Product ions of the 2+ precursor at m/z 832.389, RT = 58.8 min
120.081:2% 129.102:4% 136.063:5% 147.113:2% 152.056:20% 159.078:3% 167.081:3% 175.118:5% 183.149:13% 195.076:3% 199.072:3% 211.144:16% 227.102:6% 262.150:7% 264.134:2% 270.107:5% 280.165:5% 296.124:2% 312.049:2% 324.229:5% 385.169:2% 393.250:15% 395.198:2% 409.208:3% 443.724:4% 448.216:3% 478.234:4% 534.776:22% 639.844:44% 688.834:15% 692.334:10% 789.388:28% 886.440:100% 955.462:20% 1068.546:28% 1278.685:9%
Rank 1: ASEPLLS[+79.9663]PPPFGESR (0.99)
Modified residues: phosphorylation on S7; Chemical formula: C71H111N18O26P; Explained intensity: 84%; Bonds covered: 9 of 14; Taxon: Homo sapiens; Precursor neutral mass: 1662.763 Da
Fragment assignments: 120.081 imm(F); 159.078 b2+; 175.118 y1+; 183.149 int(PL-CO); 211.144 int(PL); 227.102 int(EP); 262.150 y2+; 270.107 b3-H2O+; 324.229 int(PLL); 385.169 b4+; 395.198 y7++; 443.724 y8++; 448.216 y4+; 478.234 y9-H3PO4++; 534.776 y10-H3PO4++; 639.844 y12-H3PO4++; 688.834 y12++; 692.334 y6+; 789.388 y7+; 886.440 y8+; 955.462 y9-H3PO4+; 1068.546 y10-H3PO4+; 1278.685 y12-H3PO4+

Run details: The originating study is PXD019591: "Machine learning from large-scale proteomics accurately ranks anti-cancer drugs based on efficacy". The sample under study is from Homo sapiens. Sample conditions: material: cancer cell line. The digestion used trypsin. Measurements were performed with Q Exactive Plus as the instrument.